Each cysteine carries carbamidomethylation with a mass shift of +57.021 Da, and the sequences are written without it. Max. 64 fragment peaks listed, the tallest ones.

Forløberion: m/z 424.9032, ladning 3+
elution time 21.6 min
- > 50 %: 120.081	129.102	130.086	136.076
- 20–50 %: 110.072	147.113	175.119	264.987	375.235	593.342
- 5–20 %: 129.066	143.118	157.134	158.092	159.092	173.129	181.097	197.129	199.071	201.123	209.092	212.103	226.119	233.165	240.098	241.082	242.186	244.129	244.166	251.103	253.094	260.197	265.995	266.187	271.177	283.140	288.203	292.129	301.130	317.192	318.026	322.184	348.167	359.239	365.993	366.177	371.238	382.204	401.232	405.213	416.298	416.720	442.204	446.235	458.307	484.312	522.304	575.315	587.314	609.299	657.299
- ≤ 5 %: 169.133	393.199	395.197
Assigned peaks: 129.102: y1-H2O, 130.086: y1-NH3, 136.076: Imm-Y, 147.113: y1, 110.072: Imm-H, 260.197: y2, 226.119: b2-H2O, 366.177: internal-LDH, 242.186: y2-H2O, 401.232: y6^2, 609.299: b5, 484.312: y4-NH3, 405.213: internal-YQI, 244.129: b2, 442.204: b7-NH3^2
Best hit: N[+0.9840]KLDHYQILK [highly likely, 95%]
Modified residues: deamidation on N1 | Elemental formula: C58H93N15O17 | Monoisotopic mass: 1271.6874 Da | Neutral mass: 1271.688 Da

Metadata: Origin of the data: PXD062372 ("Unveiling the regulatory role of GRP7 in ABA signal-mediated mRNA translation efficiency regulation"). The sample material stems from Arabidopsis thaliana. Anti-FLAG immunoprecipitation from three-day-old seedlings; elution in SDS buffer, Coomassie gel, in-gel DTT reduction, iodoacetamide alkylation, trypsin digestion, acetonitrile peptide extraction; nanoLC-MS/MS on Q Exactive. Conditions of this sample: material: seedlings, 3 days old; strain: Col-0; genotype: pACTIN2::FLAG-eL18y transgenic; extract: anti-FLAG immunoprecipitate; method: in-gel digest, nanoLC-MS/MS Q Exactive. The proteins underwent trypsin digestion. MS/MS fragmentation: HCD.